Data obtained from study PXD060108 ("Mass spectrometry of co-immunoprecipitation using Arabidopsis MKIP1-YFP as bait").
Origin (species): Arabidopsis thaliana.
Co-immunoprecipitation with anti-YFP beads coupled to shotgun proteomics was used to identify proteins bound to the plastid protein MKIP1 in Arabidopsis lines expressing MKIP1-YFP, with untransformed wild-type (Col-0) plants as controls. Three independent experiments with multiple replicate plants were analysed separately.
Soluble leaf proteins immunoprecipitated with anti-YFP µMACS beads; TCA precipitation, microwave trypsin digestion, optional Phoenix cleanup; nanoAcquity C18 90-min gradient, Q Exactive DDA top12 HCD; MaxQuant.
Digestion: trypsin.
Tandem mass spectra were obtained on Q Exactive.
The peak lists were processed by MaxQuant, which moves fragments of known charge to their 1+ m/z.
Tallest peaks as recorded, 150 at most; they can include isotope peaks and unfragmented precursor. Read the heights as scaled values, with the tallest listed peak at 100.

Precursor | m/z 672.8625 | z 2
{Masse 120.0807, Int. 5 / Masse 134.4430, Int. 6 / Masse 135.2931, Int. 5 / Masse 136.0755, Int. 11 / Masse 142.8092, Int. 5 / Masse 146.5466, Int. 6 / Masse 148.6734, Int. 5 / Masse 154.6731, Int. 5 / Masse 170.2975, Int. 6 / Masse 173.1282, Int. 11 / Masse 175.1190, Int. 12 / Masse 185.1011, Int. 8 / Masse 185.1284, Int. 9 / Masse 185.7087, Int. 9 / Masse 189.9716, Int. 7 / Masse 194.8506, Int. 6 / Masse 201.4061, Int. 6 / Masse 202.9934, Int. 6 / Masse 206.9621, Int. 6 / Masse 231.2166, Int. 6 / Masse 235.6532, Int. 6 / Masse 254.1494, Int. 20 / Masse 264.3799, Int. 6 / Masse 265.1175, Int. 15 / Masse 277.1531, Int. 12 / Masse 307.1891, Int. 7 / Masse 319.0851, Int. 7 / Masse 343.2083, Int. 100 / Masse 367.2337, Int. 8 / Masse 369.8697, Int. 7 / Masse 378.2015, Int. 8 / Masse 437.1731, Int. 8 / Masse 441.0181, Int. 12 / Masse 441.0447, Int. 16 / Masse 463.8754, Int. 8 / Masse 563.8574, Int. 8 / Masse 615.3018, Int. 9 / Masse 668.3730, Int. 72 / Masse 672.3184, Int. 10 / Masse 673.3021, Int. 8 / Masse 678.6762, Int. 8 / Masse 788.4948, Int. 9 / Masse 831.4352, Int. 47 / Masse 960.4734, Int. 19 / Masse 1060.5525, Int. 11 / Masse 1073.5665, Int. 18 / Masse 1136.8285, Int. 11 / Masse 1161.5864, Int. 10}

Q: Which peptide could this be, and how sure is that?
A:
#1 ALSIEYPIDPAR | very strong

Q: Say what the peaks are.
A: [(136.0755, "imm. Y"), (175.1190, "y1"), (185.1284, "b2"), (254.1494, "b3-H2O"), (343.2083, "y3"), (367.2337, "b4-H2O"), (668.3730, "y6"), (831.4352, "y7"), (960.4734, "y8"), (1073.5665, "y9")]

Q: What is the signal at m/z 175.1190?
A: m/z 175.1190: y1, the last residue (R), charge 1+.

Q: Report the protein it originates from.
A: Ubiquitin carboxyl-terminal hydrolase-related protein (At3g47910, F4JCR3), residues 166 to 177; the same sequence is also encoded elsewhere (other genes: 4).

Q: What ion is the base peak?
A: mz=343.2083; ion=y3; description=the last 3 residues (PAR), charge 1+